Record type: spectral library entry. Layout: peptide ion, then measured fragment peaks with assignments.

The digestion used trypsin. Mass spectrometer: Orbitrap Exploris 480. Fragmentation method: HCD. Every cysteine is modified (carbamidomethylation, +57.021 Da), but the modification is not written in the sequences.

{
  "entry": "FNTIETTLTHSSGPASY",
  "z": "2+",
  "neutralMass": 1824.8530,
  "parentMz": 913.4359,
  "mz_values": [110.071,115.086,116.070,120.081,126.055,127.039,129.066,129.102,130.086,133.043,136.076,138.055,143.118,147.113,155.081,173.092,175.119,178.054,181.097,182.081,183.065,183.149,187.144,197.129,198.123,203.103,210.025,211.144,212.103,215.139,216.098,217.097,217.134,225.076,225.815,226.119,234.123,240.098,240.134,249.987,251.983,253.981,258.108,260.107,260.124,260.198,262.118,269.113,270.143,273.121,280.166,283.140,292.130,327.165,345.156,345.178,362.201,363.165,371.172,373.138,394.210,437.202,458.240,459.298,550.305,581.315,653.824,668.284,694.348,706.338,750.427,774.381,784.879,803.110,805.343,818.420,832.390,832.689,844.447,849.384,868.411,885.913,887.415,896.412,903.929,906.396,940.454,953.469,954.450,1016.474,1087.548,1120.523,1221.575,1258.585,1314.593,1332.618,1350.619,1389.658,1463.692,1564.759],
  "intensity_values": [100,25,15,79,13,12,18,60,19,88,58,24,12,43,16,16,47,16,18,24,17,13,11,14,14,30,13,19,14,12,24,12,14,34,11,72,15,24,11,17,11,15,17,31,12,12,78,22,14,11,23,16,14,12,61,12,13,57,21,14,14,17,15,12,13,12,15,12,11,15,12,13,12,11,14,11,12,13,15,14,12,13,14,19,20,31,13,14,15,11,19,23,52,13,15,30,60,19,21,16],
  "assignment": ["H immonium","","","F immonium","","","","","","","Y immonium","","","","","","","","","y1","","","","","","","","","","","","","","","","internal-GPA","a2","","","","","","","","","","b2","y2","","","","","","","b3-H2O","","","b3","","","","y4","b4-H2O","","","","","y7","","b6","","","","","y8","","","","","","","","","","","y9","","","","","","y11","y12","","","b12","y13","b13","y14","y15"]
}
Posterior probability: 0.99

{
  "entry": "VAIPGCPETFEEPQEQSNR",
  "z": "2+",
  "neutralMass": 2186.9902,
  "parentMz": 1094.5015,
  "mz_values": [133.043,143.117,155.081,171.113,172.108,175.119,176.749,176.860,224.103,227.102,239.175,268.165,284.196,287.117,289.161,310.139,315.112,323.170,328.151,376.193,386.184,387.132,394.207,400.201,414.181,428.194,457.219,475.218,485.216,504.251,513.210,541.206,570.303,598.300,604.260,614.259,624.243,633.292,642.255,715.295,733.303,761.343,771.310,786.850,789.321,795.853,841.379,858.405,866.863,875.870,893.333,904.383,918.366,935.388,943.899,944.398,952.906,969.438,987.446,1000.450,1009.446,1019.408,1029.397,1047.403,1098.477,1116.489,1263.558,1272.506,1364.606,1401.554,1402.563,1493.647,1572.686,1573.681,1590.699,1591.435,1750.730,1807.745,1887.769,1904.803],
  "intensity_values": [7,3,4,13,4,4,3,2,2,3,3,2,3,17,1,1,55,2,3,7,1,2,2,1,3,2,2,1,14,8,1,10,3,7,2,1,3,3,6,1,4,2,3,3,4,14,2,53,2,7,1,1,5,2,5,10,100,1,19,1,14,2,2,10,1,18,17,1,16,1,1,5,3,3,73,1,3,6,1,19],
  "assignment": ["C(cam) immonium","a2","internal-PG","b2","","y1","","","","internal-PE","","internal-IPG","b3","","y2","internal-PET-H2O","internal-PGC","","internal-PET","y3","","internal-CPE","","","","internal-IPGC","","internal-PETF","","y4","","internal-PGCPE","a6","b6","internal-PETFE","","","y5","internal-PGCPET","","internal-PETFEE","","","y13-H2O++","","y13++","y7-NH3","y7","y14-H2O++","y14++","","y15++","","","y16-H2O++","y16-NH3++","y16++","y8-H2O","y8","y17-H2O++","y17++","","","","y9-H2O","y9","y10","","y11","","","y12","y13-H2O","y13-NH3","y13","","y14","y15","y16-NH3","y16"]
}
Posterior probability: 0.99

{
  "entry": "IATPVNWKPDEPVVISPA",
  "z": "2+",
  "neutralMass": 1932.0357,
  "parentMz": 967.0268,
  "mz_values": [110.071,115.086,119.081,120.081,127.982,129.102,136.076,143.204,157.097,157.134,159.092,169.134,185.092,185.128,185.165,187.107,187.118,195.030,197.128,201.123,207.065,212.104,226.119,230.113,233.283,256.129,263.139,274.139,282.182,284.124,286.177,287.055,292.129,296.196,300.191,311.171,342.129,355.161,405.215,424.257,433.210,477.252,488.198,497.251,538.245,581.797,589.249,596.343,617.333,623.320,625.347,631.332,632.321,654.820,656.893,666.341,674.848,681.860,687.874,688.380,715.374,724.382,724.873,726.392,750.404,759.924,764.411,764.912,765.409,772.427,773.914,782.417,837.434,878.501,880.388,910.514,1016.556,1019.596,1064.571,1065.537,1117.604,1162.589,1178.607,1200.655,1218.650,1234.609,1245.661,1251.633,1261.656,1374.736,1447.760,1461.776,1546.829,1647.891,1659.908,1705.857,1746.952],
  "intensity_values": [8,5,4,6,3,9,6,3,5,3,3,8,8,12,3,100,6,3,7,4,9,3,3,5,3,5,4,41,3,7,12,3,3,4,3,7,4,8,3,3,3,3,20,4,3,7,4,3,3,4,7,12,3,4,3,3,8,4,3,3,5,9,4,4,4,3,4,5,16,4,7,5,5,5,4,5,4,3,4,7,4,9,4,4,4,5,4,9,10,4,10,5,9,4,7,4,8],
  "assignment": ["","","","","","","","","internal-SP-CO","a2","W immonium","internal-PV-CO","internal-SP","b2","","y2","","","internal-PV","internal-IS","","","","","","y3-H2O","","y3","internal-VIS-H2O","","b3","","","internal-PVV","internal-VIS","internal-PVN","internal-PDE","","","","","","","internal-PVNW","","","","b6","","","internal-PVNWK","","","","","b12-NH3++","b12++","","","","b13-H2O++","b13++","","","","","b7-H2O","b14-H2O++","b14-NH3++","","b14++","b7","","","","b8","","","","","","","","","","b11-NH3","","b11","","","b13","","b14","y15","b15","","b16"]
}
Posterior probability: 0.99